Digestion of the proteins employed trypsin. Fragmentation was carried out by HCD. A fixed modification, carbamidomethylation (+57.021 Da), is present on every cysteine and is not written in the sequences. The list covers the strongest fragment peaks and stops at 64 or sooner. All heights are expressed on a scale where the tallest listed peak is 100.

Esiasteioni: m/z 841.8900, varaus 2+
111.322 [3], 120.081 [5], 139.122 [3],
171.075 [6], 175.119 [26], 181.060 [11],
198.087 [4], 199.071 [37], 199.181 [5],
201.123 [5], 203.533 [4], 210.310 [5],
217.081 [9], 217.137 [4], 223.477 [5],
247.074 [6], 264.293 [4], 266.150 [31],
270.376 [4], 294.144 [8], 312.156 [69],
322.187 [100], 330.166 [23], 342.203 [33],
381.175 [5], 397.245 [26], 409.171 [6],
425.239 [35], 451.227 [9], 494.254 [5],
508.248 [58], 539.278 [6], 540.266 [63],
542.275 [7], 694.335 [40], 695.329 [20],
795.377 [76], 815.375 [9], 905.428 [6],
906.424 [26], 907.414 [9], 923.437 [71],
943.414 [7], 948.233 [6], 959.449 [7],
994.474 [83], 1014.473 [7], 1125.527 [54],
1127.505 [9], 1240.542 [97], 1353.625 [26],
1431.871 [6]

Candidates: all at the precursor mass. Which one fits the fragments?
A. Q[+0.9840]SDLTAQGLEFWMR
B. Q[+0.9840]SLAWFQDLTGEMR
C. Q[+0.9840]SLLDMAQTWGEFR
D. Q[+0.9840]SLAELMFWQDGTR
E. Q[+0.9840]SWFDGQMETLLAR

C, Q[+0.9840]SLLDMAQTWGEFR.

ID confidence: fairly confident
What each peak is: 120.081 = Imm-F, 175.119 = y1, 199.071 = b2-H2O, 201.123 = int. SL, 217.081 = b2, 247.074 = int. DM, 312.156 = b3-H2O, 322.187 = y2, 330.166 = b3, 342.203 = int. LLD, 425.239 = b4-H2O, 451.227 = y3, 508.248 = y4, 540.266 = b5-H2O, 694.335 = y5, 795.377 = y6, 905.428 = y7-H2O, 923.437 = y7, 994.474 = y8, 1240.542 = y10, 1353.625 = y11